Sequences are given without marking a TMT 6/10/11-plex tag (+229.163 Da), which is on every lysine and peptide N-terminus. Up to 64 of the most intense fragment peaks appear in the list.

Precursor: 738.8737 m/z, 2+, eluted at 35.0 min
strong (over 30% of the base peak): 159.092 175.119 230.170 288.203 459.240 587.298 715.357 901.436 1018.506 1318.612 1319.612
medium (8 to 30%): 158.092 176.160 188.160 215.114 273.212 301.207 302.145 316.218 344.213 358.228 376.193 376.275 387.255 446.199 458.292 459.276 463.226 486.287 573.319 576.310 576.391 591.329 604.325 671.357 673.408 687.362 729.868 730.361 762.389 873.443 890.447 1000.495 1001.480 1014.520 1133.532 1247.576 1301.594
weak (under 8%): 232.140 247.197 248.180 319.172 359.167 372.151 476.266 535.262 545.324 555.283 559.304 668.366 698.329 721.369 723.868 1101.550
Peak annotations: 175.12 = y1; 232.14 = y2; 319.17 = y3; 376.19 = y4; 463.23 = y5; 576.31 = y6; 762.39 = y7; 890.45 = y8; 1018.51 = y9; 1133.53 = y10; 344.21 = b1; 459.24 = b2; 587.30 = b3; 715.36 = b4; 901.44 = b5; 1014.52 = b6; 1101.55 = b7; 158.09 = y1-NH3; 215.11 = y2-NH3; 302.15 = y3-NH3; 359.17 = y4-NH3; 446.20 = y5-NH3; 1000.50 = y9-H2O; 1001.48 = y9-NH3; 698.33 = b4-NH3; 316.22 = a1; 559.30 = a3; 687.36 = a4; 873.44 = a5; 729.87 = precursor-H2O(2+); 730.36 = precursor-NH3(2+); 372.15 = internal DQQ; 159.09 = W immonium; 230.17 = intact tag
Match: NDQQWISGSGR (confidence 0.99)
Molecular formula: C59[13C]4H98N19[15N]O21 | Calculated mass: 1475.7320 Da | Explained intensity: 65% | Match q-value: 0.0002 | Stretches of unproven order: none

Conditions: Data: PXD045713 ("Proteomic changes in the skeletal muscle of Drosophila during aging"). The sample was sourced from Drosophila melanogaster. Sample conditions: run type: fraction series; strain: w1118; material: thorax (skeletal muscle), male; mixed conditions: age 1 week and 8 weeks; fraction: 9. The digesting enzyme was trypsin. Fragmentation: HCD; instrument: Orbitrap Fusion.